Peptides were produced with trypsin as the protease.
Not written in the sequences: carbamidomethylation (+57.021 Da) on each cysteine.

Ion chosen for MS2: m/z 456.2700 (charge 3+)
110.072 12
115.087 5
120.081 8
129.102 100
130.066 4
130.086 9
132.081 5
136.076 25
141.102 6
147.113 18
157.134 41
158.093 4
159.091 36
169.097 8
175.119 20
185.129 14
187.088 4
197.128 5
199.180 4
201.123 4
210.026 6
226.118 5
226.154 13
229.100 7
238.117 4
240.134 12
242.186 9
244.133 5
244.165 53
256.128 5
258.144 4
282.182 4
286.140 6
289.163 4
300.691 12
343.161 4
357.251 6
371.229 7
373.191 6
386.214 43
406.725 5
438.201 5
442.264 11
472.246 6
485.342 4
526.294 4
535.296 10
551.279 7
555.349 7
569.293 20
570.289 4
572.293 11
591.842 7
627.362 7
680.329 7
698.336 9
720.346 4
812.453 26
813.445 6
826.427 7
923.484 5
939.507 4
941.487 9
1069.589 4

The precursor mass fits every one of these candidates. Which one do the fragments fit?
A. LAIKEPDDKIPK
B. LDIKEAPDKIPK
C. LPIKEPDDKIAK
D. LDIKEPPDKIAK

LAIKEPDDKIPK, option A. Matching the b and y ions to the spectrum gives 14 for A, 6 for B, 2 for C and 2 for D.

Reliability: near certain, 99%
Fragment ions: y1-H2O 129.102, y1-NH3 130.086, y1 147.113, a2 157.134, b2 185.129, y2-H2O 226.154, y2 244.165, y5^2 300.691, y3 357.251, int IKE 371.229, y7^2 406.725, int AIKE 442.264, y4 485.342, y9-H2O^2 526.294, y9^2 535.296, b5 555.349, int PDDKI 569.293, y10^2 591.842, y11^2 627.362, y7 812.453, y8-H2O 923.484, y8 941.487, y9 1069.589